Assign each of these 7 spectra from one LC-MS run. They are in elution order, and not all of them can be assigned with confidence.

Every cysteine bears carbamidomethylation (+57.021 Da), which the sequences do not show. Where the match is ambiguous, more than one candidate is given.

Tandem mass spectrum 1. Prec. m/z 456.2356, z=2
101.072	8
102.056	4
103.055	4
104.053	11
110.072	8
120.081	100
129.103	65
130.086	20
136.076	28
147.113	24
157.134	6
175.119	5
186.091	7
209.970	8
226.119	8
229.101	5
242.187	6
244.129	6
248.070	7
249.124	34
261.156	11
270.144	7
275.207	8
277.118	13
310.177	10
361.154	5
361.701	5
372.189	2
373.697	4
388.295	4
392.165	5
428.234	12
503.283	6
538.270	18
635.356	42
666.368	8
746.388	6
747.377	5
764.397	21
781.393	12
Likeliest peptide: FESCLKK, high
Monoisotopic mass: 910.4582 Da
Bond coverage: 5 of 6
Annotated peaks: imm. E 102.056 | imm. F 120.081 | y1-H2O 129.103 | y1-NH3 130.086 | y1 147.113 | LK internal 242.187 | SC internal 248.070 | a2 249.124 | y2 275.207 | b2 277.118 | SCL internal 361.154 | y6-H2O^2+ 373.697 | y3 388.295 | y5 635.356 | y6-H2O 746.388 | y6-NH3 747.377 | y6 764.397

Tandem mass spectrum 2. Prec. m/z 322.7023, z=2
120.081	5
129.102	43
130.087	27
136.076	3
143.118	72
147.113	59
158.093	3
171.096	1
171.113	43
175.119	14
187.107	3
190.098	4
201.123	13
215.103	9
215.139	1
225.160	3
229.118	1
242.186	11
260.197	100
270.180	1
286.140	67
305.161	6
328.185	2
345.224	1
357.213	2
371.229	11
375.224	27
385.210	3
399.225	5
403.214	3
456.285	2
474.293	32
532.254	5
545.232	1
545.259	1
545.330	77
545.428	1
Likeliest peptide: none found

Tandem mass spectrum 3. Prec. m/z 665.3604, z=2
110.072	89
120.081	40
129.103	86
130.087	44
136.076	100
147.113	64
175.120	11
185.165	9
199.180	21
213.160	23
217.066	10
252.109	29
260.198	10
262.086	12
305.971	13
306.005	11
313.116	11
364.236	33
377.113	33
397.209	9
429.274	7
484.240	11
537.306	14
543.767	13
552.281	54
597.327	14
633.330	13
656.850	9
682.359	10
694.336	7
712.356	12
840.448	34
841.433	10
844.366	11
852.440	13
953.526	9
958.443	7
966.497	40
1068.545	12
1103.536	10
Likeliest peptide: LIHNSVEYNLK, high
Monoisotopic mass: 1328.7089 Da
Bond coverage: 6 of 10
Annotated peaks: imm. H 110.072 | y1-H2O 129.103 | y1-NH3 130.087 | imm. Y 136.076 | y1 147.113 | a2 199.180 | HN internal 252.109 | y2 260.198 | b3 364.236 | y4 537.306 | y9-NH3^2+ 543.767 | y9^2+ 552.281 | precursor-NH3^2+ 656.850 | y7 852.440 | y8 966.497
Likely also present: M[Oxidation]NDIKDLSSYK (2+), giving b2 262.086 | b3 377.113 | y3 397.209 | y4 484.240 | y5 597.327 | y6 712.356 | y7 840.448

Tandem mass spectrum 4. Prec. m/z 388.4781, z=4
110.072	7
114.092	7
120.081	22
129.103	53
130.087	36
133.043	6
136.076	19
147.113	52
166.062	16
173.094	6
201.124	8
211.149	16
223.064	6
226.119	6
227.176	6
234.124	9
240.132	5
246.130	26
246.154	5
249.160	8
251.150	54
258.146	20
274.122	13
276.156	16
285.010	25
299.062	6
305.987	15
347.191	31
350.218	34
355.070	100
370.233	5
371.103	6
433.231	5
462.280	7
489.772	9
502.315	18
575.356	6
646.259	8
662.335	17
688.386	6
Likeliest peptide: IHVVTANKDLLAEK, very high
Monoisotopic mass: 1549.8828 Da
Bond coverage: 7 of 13
Annotated peaks: imm. H 110.072 | y1-H2O 129.103 | y1-NH3 130.087 | y1 147.113 | b2 251.150 | y2-H2O 258.146 | y2 276.156 | y3 347.191 | b3 350.218 | b9^2+ 489.772 | y6 688.386

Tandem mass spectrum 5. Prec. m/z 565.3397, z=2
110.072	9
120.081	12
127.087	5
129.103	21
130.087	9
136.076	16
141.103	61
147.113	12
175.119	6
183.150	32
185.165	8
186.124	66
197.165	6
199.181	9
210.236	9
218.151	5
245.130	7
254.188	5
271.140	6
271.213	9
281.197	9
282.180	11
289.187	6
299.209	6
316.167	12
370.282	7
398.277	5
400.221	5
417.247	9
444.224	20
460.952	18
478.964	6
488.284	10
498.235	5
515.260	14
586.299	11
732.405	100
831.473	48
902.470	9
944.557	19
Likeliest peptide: KGIILAGGSGTR, low
Annotated peaks: y1 175.119 | b2 186.124 | a3 271.213 | b3-H2O 281.197 | b3-NH3 282.180 | b3 299.209 | y3-NH3 316.167 | y9 831.473 | y10 944.557

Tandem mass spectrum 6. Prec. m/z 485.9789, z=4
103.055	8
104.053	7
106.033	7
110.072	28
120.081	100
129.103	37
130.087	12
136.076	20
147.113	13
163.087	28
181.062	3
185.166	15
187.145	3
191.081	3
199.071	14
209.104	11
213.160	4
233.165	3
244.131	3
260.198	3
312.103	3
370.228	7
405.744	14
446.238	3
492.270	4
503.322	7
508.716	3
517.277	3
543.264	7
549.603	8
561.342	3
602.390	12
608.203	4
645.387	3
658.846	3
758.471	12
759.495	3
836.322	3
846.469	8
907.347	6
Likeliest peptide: none found

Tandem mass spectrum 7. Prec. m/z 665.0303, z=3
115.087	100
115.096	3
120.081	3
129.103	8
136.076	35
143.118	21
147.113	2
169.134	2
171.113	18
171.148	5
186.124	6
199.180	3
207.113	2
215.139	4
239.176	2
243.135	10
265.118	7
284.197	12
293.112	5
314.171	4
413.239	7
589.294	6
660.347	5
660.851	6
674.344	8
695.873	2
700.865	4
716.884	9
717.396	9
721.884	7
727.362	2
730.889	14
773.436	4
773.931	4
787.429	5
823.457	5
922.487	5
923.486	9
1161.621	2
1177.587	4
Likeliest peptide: none found

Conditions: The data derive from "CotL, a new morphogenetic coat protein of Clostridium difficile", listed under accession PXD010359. The sample comes from Clostridioides difficile 630. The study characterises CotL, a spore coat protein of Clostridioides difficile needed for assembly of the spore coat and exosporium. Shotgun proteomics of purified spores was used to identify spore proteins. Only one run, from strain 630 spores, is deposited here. Recorded for this sample: strain: 630; material: spores; extract: total spore proteins, urea 8 M. The peptides come from proteins digested with trypsin. Instrument used: Q Exactive HF. Fragmentation used: HCD.